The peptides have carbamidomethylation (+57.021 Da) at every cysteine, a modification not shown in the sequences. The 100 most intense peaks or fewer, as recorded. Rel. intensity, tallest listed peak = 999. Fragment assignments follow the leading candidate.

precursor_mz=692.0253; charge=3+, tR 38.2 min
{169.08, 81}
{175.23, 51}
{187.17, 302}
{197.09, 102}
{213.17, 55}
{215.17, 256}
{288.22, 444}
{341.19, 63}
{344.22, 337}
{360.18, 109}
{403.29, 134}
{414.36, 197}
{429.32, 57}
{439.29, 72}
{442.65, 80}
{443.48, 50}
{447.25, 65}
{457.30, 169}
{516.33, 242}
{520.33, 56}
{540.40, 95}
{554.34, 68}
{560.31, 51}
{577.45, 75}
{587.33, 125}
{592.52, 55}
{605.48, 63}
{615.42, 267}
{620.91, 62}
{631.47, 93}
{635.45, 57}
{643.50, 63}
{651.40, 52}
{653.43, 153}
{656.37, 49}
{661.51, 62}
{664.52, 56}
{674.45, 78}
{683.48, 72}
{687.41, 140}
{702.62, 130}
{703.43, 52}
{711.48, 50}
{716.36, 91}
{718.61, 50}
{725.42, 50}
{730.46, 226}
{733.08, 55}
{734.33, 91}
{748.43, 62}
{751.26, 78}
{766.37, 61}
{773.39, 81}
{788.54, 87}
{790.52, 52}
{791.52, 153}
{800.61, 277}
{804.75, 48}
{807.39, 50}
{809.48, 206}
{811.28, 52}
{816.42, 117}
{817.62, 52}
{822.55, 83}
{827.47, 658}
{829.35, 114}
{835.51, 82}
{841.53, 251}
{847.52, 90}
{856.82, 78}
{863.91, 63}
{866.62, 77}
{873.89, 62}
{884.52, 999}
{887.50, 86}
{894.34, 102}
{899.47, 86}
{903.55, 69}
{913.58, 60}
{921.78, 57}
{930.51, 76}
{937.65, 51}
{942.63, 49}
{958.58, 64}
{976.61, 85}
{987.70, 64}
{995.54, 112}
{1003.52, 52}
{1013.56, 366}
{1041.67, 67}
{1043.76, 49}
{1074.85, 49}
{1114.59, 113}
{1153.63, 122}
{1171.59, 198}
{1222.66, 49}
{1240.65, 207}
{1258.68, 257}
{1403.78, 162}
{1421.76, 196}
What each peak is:
- y1 +R, 175.23
- y2 +I, 288.22
- y3 +D, 403.29
- y4 +I, 516.33
- y5 +V, 615.42
- y6 +D, 730.46
- y7 +P, 827.47
- y7^2, 414.36
- y8 +G, 884.52
- y9 +E, 1013.56
- y10 +T, 1114.59
- y11 +G, 1171.59
- y12 +S, 1258.68
- y13 +Y, 1421.76
- y13^2, 711.48
- y17^2, 930.51
- b2 +TL, 215.17
- b3 +E, 344.22
- b4 +L, 457.30
- b5 +P, 554.34
- b6 +V, 653.43
- b7 +Y, 816.42
- b8 +S, 903.55
- b17^2, 894.34
- y9-18, 995.54
- y11-18, 1153.63
- y12-18, 1240.65
- y13-18^2, 702.62
- y15-18^2, 800.61
- b2-18, 197.09
- b4-18, 439.29
- b6-18, 635.45
- a2, 187.17
- a4, 429.32
- y15^2 or y7-18, 809.48
- b7 M+1, 817.62
Ranking:
#1 TLELPVYSGTEGPDVIDIR, 99%
Mods: none; Formula: C92H148N22O32; Calculated mass: 2073.0630 Da; Matched intensity: 61%; Cleavages seen: 17 of 18; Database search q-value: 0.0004; Neutral mass: 2073.054 Da; Residues whose order the peaks leave open: T1-L2

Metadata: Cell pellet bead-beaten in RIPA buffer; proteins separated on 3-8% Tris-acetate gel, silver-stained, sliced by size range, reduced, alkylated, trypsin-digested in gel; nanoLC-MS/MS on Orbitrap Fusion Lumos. Conditions of this sample: run type: fraction series; organism: Candidatus Nanohaloarchaeum antarcticus with Halorubrum lacusprofundi (enrichment co-culture); material: cells (whole cell protein extract); extract: SDS-PAGE gel slice, in-gel trypsin digest; fraction: gel slice below 52 kDa. The sample was digested using trypsin. For these measurements the instrument was Orbitrap Fusion Lumos. Fragment m/z values are accurate only to about 0.5.